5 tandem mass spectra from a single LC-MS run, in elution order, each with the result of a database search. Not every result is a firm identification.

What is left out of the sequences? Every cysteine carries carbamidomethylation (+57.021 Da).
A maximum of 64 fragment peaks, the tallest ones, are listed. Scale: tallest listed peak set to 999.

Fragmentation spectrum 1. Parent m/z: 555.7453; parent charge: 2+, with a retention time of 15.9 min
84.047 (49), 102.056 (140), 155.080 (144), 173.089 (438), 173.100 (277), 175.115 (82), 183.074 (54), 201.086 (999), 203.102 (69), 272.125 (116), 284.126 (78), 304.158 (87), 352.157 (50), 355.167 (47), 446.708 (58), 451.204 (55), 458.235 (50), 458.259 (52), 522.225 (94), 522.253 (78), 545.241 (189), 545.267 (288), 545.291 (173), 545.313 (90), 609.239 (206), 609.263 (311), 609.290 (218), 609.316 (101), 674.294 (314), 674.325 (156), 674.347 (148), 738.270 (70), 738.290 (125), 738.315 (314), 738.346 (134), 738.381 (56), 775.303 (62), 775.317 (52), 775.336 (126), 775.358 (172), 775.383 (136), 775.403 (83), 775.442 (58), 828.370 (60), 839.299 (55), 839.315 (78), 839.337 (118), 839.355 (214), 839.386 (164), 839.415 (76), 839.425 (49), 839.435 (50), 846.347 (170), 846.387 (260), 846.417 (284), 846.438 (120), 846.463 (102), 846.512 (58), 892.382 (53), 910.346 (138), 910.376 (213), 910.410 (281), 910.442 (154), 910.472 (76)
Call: no peptide assigned

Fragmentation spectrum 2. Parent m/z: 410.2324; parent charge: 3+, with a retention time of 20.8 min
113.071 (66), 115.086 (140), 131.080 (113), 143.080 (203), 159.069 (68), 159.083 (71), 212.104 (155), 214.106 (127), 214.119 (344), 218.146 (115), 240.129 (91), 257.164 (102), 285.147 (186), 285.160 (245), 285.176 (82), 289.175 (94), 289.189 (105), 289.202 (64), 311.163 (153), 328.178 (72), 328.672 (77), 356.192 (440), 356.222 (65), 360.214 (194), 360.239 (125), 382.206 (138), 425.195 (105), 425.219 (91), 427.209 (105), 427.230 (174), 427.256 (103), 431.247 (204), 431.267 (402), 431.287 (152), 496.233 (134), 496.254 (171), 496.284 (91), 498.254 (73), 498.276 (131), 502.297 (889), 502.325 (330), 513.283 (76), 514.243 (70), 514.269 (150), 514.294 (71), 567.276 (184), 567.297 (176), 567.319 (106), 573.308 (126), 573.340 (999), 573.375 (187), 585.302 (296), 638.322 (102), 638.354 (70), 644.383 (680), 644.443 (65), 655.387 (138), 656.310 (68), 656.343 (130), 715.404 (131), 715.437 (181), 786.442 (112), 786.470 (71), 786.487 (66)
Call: PLTWSAAAAAAAK 90%
Elemental formula: C56H89N15O16
Calculated monoisotopic mass: 1227.6612 Da
Bonds covered: 8 of 12
Interpreted peaks: internal AAA (214.119), y2 (218.146), internal AAAA (285.160), y3 (289.189), y4 (360.214), y5 (431.267), b4 (498.276), y6 (502.297), b5-H2O (567.297), y7 (573.340), b5 (585.302), b6-H2O (638.322), y8 (644.383), b6 (656.343)

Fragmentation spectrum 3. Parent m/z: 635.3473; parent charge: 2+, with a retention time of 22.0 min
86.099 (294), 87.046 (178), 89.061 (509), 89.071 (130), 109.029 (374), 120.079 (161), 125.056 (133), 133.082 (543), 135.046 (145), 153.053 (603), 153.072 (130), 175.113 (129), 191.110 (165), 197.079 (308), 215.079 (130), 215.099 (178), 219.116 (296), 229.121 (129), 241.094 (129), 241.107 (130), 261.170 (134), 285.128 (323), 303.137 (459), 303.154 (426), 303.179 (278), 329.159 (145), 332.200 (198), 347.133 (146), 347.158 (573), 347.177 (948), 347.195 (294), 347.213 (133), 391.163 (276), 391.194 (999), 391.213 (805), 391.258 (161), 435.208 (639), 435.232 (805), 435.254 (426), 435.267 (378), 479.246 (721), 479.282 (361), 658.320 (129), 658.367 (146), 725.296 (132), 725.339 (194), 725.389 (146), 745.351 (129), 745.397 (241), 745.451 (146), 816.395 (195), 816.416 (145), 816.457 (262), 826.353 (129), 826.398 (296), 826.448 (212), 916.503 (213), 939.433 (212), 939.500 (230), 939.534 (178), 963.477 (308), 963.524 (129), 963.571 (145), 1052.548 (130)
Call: no reliable match

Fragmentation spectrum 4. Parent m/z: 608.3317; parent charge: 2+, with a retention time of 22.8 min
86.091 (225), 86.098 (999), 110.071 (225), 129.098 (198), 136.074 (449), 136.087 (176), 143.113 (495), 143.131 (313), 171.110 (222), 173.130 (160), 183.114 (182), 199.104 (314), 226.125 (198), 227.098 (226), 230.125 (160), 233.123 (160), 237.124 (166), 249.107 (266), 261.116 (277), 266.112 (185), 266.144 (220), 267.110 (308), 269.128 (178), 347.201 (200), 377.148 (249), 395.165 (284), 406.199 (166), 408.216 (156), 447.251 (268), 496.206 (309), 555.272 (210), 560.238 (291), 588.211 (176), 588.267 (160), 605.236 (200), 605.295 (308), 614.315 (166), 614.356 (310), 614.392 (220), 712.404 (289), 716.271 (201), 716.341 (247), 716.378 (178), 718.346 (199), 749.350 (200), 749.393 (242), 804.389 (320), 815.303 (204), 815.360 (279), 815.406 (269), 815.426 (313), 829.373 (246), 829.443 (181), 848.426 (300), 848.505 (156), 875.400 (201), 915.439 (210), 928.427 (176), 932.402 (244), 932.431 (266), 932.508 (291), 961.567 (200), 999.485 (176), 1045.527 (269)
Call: unidentified

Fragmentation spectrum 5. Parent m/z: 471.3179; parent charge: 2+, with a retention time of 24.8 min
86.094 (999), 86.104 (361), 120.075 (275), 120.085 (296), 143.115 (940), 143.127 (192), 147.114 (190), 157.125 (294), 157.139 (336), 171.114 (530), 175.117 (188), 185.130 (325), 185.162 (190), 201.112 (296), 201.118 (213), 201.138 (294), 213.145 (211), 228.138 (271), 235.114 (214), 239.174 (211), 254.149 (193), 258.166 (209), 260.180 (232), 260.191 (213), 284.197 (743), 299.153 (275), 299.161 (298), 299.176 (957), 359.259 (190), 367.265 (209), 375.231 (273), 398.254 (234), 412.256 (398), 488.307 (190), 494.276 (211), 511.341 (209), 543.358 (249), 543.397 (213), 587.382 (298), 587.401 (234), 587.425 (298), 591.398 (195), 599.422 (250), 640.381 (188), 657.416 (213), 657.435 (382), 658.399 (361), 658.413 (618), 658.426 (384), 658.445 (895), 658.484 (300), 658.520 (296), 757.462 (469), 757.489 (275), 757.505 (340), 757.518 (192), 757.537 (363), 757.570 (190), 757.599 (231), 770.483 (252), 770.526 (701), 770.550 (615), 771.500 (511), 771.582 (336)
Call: unassigned

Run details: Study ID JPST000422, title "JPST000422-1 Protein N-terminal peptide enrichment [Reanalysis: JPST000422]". HEK293T lysate in PTS buffer, TrypN digestion, SDB StageTip desalting; SCX HPLC (BioIEX) KCl gradient at pH 2.6, 1-min fractions; C18 nanoLC-MS/MS on Orbitrap Fusion Lumos, HCD top10. Digestion: trypsin. Data were collected on Orbitrap Fusion Lumos.